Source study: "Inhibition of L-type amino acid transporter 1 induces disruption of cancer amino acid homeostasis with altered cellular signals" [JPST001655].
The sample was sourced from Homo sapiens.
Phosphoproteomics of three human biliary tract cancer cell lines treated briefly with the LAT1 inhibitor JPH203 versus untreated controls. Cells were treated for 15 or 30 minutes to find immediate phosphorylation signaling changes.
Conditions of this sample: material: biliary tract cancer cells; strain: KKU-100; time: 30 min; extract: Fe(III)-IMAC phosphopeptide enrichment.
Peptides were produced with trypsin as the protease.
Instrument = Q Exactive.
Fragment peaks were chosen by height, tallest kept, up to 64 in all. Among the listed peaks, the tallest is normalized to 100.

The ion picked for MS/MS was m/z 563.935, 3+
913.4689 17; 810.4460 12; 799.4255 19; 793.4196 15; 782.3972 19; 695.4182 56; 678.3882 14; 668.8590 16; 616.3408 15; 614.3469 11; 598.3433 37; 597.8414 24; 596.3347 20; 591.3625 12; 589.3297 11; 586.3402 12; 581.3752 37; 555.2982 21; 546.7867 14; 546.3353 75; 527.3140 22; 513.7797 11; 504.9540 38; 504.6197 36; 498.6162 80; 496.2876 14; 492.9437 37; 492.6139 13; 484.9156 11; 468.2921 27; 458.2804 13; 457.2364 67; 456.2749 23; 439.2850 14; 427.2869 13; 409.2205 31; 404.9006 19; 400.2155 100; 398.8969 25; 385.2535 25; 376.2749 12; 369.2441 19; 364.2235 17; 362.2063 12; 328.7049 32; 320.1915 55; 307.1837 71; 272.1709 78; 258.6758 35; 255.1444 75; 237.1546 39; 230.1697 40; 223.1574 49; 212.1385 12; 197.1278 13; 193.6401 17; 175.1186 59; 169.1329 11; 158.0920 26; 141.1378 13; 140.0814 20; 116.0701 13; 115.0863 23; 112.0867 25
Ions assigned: 175.1186 y(1) +R | 272.1709 y(2) +P | 385.2535 y(3) +L | 193.6401 b(1)++ +(+229.16)-R | 237.1546 b(2)++ +S | 158.0920 y(1)-NH3 | 255.1444 y(2)-NH3 | 468.2921 y(4)-H3PO4 | 581.3752 y(5)-H3PO4 | 695.4182 y(6)-H3PO4 | 810.4460 y(7)-H3PO4 | 456.2749 b(2)-NH3 | 527.3140 b(3)-NH3 | 307.1837 b(4)-H3PO4++ | 799.4255 b(6)-H3PO4 | 400.2155 b(6)-H3PO4++ | 913.4689 b(7)-H3PO4 | 457.2364 b(7)-H3PO4++ | 513.7797 b(8)-H3PO4++ | 112.0867 immonium R-NH3 | 230.1697 tag ion
Interpretation: (+229.16)-RSAS(+79.97)ADNLT(+79.97)LPR (99%)
Mods: a TMT 6/10/11-plex tag on the N-terminus, phosphorylation on S4 and phosphorylation on T9
Backbone bonds with an ion: 5 of 11
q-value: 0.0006
Neutral mass: 1688.783 Da